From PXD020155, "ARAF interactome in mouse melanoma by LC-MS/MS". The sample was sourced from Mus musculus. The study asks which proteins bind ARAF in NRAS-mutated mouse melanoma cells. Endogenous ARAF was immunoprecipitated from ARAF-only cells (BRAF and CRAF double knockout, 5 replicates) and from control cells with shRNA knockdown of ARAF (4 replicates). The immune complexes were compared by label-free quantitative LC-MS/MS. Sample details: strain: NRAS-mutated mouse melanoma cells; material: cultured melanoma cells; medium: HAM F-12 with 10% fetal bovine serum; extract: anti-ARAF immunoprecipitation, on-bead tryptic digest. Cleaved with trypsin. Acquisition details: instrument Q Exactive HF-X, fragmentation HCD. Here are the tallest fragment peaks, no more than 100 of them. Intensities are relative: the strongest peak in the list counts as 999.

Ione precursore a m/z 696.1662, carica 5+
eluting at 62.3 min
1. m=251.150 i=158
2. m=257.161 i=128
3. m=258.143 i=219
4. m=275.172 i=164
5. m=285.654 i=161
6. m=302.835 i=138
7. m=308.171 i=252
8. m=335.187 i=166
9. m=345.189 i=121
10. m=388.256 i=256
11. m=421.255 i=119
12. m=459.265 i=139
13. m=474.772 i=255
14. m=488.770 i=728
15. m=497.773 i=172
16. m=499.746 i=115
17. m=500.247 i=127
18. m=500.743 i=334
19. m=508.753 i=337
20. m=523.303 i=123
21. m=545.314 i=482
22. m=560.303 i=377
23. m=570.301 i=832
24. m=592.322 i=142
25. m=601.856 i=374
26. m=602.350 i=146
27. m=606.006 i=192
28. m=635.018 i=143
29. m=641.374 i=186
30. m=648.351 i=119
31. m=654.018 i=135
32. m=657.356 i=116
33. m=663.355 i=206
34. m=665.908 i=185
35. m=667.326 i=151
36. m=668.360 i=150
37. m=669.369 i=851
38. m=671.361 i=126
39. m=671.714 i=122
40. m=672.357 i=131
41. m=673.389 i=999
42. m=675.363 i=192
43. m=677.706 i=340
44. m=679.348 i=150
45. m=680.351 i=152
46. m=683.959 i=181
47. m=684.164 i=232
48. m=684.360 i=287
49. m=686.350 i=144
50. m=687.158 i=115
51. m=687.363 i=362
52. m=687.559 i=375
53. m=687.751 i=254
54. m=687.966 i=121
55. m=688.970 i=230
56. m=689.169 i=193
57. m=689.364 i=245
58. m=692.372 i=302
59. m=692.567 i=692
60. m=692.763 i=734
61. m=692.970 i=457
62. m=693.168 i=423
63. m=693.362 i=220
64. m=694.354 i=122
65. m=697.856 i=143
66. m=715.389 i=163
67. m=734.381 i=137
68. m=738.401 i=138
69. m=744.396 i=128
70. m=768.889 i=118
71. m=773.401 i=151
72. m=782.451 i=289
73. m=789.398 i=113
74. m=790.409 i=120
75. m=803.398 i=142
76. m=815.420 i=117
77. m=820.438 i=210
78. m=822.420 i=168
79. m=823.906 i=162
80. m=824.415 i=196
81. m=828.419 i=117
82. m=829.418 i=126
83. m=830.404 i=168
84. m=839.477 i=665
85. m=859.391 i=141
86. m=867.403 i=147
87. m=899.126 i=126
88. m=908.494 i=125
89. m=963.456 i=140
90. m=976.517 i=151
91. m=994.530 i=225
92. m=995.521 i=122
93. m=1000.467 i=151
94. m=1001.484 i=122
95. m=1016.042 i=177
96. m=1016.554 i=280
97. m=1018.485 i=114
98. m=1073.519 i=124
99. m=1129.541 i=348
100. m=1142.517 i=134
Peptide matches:
* RTSPQVLGHILKPGTTESGALSLDPSHIGDLQK with an aluminium ion in place of three protons (+23.958 Da) (unlocalised) (fairly confident)
Precursor neutral mass: 3475.795 Da
Marked peaks:
y6: 673.389
b6: 669.369
b5: 570.301
prec-NH3(5+): 692.763
b9(2+): 488.770
prec-H2O(5+): 692.567
b8: 839.477
b10(2+): 545.314
prec-NH3(5+) iso1: 692.970
prec-NH3(5+) iso2: 693.168
y5: 560.303
b11(2+): 601.856
y22-NH3(2+): 1129.541
b20(3+): 677.706
b7: 782.451
y3: 388.256
LGH internal: 308.171
y9: 994.530
prec-NH3(5+) iso3: 693.362
y2-NH3: 258.143
b17(3+): 606.006
a6: 641.374
b12(2+): 665.908
b20(2+): 1016.042
y9(2+): 497.773
b6(2+): 335.187
y2: 275.172
b21(3+): 715.389
b5(2+): 285.654
HI internal: 251.150
y12(2+): 667.326
b18(3+): 635.018
b19(3+): 654.018
y2-H2O: 257.161
y26(3+): 899.126
b3: 345.189
LGHI internal: 421.255